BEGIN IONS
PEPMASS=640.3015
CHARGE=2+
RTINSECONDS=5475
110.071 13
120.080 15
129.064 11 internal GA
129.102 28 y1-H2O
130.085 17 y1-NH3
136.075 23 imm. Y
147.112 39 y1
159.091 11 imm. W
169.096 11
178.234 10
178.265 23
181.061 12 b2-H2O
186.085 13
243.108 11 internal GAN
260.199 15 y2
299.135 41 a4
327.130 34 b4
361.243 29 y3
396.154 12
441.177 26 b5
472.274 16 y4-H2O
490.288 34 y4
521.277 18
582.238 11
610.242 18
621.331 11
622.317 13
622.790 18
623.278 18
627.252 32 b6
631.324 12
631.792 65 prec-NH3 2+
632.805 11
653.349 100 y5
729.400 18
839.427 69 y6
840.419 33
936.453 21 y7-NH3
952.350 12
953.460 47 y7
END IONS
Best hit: (-17.03)-QSGANWYETIK
Chance of being right: 0.99
Other contenders: none in contention
PTMs: cyclisation to pyroglutamate on the N-terminus
Formula: C58H82N14O19
Theoretical neutral mass: 1278.5881 Da
Precursor error: +0.3 ppm
Matched intensity: 70%
Backbone bonds with an ion: 7 of 10
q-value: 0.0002
Observed mass: 1278.588 Da

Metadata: Sample details: organism: Saccharomyces cerevisiae. The proteins had been digested by trypsin. These are HCD spectra.